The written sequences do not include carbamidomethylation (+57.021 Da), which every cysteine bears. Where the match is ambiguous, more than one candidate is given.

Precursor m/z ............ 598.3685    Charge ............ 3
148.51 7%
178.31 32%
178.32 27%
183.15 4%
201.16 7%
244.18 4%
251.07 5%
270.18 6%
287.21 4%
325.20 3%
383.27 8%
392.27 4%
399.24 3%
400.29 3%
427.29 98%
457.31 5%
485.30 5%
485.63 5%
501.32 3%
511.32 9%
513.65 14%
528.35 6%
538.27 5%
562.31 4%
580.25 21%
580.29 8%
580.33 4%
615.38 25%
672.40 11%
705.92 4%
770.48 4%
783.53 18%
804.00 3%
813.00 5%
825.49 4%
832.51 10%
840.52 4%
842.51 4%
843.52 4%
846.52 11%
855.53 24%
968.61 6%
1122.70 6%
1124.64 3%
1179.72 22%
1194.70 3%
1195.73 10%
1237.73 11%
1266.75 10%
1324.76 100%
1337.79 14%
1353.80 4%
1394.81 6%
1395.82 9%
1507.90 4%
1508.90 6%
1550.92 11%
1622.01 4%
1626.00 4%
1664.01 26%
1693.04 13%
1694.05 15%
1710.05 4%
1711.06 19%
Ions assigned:
  783.53 y7
  392.27 y7^2+
  968.61 y9 +GQ
  1195.73 y12 +GGI
  1353.80 y14 +AS
  705.92 y15^2+ +G
  244.18 z2 +LK
  1122.70 z11
  1179.72 z12 +G
  1266.75 z13 +S
  1337.79 z14 +A
  1394.81 z15 +G
  1507.90 z16 +L
  270.18 b3 +VAV
  383.27 b4 +L
  511.32 b6 +GA
  825.49 b10
  287.21 c3 +VAV
  400.29 c4 +L
  457.31 c5 +G
  528.35 c6 +A
  615.38 c7 +S
  672.40 c8 +G
  842.51 c10 +GI
  1124.64 c13 +GQP
  1237.73 c14 +L
  1324.76 c15 +S
  1550.92 c17 +LL
  1664.01 c18 +L
  1395.82 z15+H
  1508.90 z16+H
  427.29 internal LSLL
  843.52 c10 M+1
Top hit: VAVLGASGGIGQPLSLLLK [0.99]
Mods: none
Formula: C82H145N21O23
Matched intensity: 62%
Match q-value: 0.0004
From protein: Malate dehydrogenase, mitochondrial (MDH2, P40926)
Residues: 27-45
Order taken from the database: V1-V3, G9-I10, G11-Q12

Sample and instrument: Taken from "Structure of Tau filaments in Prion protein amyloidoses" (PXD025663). Organism: Homo sapiens. Sample details: material: frontal cortex; clinical group: Alzheimer disease; extract: sarkosyl-insoluble Tau fraction. The peptides come from proteins digested with trypsin. Spectra from Orbitrap Fusion Lumos, fragmentation method EThcD.